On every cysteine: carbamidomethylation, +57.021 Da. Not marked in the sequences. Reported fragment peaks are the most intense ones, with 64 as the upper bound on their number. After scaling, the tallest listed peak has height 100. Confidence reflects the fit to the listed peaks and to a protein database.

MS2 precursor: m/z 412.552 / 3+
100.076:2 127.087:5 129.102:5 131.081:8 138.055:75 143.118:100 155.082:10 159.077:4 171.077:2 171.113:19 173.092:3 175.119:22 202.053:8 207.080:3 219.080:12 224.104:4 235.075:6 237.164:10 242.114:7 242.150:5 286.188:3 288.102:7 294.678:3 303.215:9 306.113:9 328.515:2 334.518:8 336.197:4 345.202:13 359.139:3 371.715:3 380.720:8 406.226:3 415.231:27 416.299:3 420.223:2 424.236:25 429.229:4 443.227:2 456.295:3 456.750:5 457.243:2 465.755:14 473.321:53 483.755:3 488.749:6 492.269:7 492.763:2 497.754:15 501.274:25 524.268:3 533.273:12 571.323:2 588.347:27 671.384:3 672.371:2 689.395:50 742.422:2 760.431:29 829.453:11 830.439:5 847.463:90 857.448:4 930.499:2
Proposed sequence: AVAM[+15.9949]SATDGLKR
How sure: 0.99
Explained intensity: 81%
Backbone bonds with an ion: 10 of 11
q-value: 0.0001
Taxon: Pisum sativum
Order not fixed by the main ion series: A1-V2
Ions assigned: 131.081 -> int(SA-CO), 143.118 -> a2, 155.082 -> int(AT-H2O), 159.077 -> int(SA), 171.113 -> b2, 173.092 -> int(AT), 175.119 -> y1, 207.080 -> int(M[+15.9949]S-CO), 219.080 -> int(AM[+15.9949]), 235.075 -> int(M[+15.9949]S), 237.164 -> y4(2+), 242.150 -> b3, 286.188 -> y2-NH3, 288.102 -> int(AM[+15.9949]S-H2O), 294.678 -> y5(2+), 303.215 -> y2, 306.113 -> int(AM[+15.9949]S), 336.197 -> y6-H2O(2+), 345.202 -> y6(2+), 371.715 -> y7-H2O(2+), 380.720 -> y7(2+), 415.231 -> y8-H2O(2+), 416.299 -> y3, 424.236 -> y8(2+), 456.295 -> y4-NH3, 465.755 -> y9-CH4SO(2+), 473.321 -> y4, 488.749 -> y9-H2O(2+), 497.754 -> y9(2+), 501.274 -> y10-CH4SO(2+), 524.268 -> y10-H2O(2+), 533.273 -> y10(2+), 571.323 -> y5-NH3, 588.347 -> y5, 671.384 -> y6-H2O, 672.371 -> y6-NH3, 689.395 -> y6, 742.422 -> y7-H2O, 760.431 -> y7, 829.453 -> y8-H2O, 830.439 -> y8-NH3, 847.463 -> y8, 930.499 -> y9-CH4SO

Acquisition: The sample material stems from Lathyrus oleraceus. Peptides were produced with trypsin as the protease. The peptides were measured on Orbitrap Eclipse.